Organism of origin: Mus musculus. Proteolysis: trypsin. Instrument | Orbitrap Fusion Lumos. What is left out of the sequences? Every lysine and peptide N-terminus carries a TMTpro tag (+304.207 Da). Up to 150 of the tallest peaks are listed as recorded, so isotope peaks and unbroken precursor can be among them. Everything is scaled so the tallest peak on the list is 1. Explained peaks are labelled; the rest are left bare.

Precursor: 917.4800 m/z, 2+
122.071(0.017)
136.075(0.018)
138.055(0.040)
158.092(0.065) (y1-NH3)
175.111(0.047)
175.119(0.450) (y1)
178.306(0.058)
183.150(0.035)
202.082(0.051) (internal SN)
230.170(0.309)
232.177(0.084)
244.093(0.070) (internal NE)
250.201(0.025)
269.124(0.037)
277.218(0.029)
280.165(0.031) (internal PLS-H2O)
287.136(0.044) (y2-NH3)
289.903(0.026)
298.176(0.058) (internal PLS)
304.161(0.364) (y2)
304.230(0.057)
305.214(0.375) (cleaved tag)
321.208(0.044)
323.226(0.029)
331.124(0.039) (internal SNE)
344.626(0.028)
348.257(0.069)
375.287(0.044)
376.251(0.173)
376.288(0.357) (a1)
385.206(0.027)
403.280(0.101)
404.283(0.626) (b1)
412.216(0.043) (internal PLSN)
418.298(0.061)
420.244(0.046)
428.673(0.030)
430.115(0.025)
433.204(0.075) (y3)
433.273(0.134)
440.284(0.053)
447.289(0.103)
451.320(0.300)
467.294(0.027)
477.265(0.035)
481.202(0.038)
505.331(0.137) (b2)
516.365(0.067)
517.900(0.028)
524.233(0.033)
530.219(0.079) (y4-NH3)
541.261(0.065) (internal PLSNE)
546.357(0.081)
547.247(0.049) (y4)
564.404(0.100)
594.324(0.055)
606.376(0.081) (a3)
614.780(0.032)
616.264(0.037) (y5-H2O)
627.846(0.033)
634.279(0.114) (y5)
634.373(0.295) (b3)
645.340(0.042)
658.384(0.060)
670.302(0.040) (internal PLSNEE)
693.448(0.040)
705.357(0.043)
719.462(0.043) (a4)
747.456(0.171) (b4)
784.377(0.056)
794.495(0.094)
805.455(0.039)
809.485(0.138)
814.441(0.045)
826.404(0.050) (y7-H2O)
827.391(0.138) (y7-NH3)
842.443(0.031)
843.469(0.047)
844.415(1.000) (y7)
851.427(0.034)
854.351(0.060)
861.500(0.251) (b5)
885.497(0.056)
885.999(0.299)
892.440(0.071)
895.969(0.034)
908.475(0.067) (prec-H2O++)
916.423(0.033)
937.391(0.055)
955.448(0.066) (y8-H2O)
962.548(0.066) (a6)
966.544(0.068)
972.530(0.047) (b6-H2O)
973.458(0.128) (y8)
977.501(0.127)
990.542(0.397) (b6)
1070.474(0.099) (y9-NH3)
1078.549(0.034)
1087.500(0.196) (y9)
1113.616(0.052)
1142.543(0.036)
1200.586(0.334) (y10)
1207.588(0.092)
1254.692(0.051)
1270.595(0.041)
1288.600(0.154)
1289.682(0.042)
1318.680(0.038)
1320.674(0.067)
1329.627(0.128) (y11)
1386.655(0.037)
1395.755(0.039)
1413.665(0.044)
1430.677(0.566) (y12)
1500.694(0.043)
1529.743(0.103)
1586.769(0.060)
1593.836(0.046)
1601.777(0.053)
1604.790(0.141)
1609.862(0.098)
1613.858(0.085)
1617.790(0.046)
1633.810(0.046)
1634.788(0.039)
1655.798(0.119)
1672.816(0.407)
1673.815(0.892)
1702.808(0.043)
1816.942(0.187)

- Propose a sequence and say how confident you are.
  VTELNEPLSNEER
Estimated confidence: near certain, 99%

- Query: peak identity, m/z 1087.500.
  m/z: 1087.500 | Ion: y9 | Description: the last 9 residues (NEPLSNEER), charge 1+

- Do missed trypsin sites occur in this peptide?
  No, none.

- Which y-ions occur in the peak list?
  y1, y2, y3, y4, y5, y7, y8, y9, y10, y11 and y12.

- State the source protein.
  14-3-3 protein gamma (Ywhag, P61982), residues 30 to 42.